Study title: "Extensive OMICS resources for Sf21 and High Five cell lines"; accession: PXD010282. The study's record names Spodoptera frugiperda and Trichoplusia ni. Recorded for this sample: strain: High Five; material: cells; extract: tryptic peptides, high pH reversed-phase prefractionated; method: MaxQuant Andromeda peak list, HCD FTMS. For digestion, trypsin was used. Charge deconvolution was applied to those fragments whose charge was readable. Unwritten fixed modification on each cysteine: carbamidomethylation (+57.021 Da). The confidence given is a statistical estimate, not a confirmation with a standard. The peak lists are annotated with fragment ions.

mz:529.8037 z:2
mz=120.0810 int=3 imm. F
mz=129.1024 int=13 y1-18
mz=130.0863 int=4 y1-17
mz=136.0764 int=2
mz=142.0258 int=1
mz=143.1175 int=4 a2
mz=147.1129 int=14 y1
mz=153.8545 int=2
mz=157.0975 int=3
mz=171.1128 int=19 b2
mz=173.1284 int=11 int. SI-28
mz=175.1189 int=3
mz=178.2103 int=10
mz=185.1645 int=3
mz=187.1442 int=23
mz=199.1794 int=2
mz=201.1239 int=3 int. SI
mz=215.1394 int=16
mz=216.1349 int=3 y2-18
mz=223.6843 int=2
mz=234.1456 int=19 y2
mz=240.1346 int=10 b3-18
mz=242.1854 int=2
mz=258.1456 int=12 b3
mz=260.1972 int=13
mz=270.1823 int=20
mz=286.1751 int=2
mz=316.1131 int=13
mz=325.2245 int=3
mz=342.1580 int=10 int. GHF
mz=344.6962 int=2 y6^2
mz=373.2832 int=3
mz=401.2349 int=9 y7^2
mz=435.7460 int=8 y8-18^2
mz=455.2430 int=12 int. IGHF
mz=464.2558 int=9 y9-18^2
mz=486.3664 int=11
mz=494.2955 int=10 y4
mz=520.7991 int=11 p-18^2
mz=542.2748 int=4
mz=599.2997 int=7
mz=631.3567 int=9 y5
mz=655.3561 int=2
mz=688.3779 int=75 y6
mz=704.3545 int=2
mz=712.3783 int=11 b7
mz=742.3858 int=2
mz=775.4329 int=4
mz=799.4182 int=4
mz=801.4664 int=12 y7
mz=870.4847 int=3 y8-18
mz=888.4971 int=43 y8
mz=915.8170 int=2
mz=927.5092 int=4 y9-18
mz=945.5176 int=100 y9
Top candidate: LGSIGHFLSK
P(correct): 0.99
Mods: none | Formula: C49H79N13O13 | Theoretical neutral mass: 1057.5920 Da | Error: +0.8 ppm | Cleavages seen: 9 of 9 | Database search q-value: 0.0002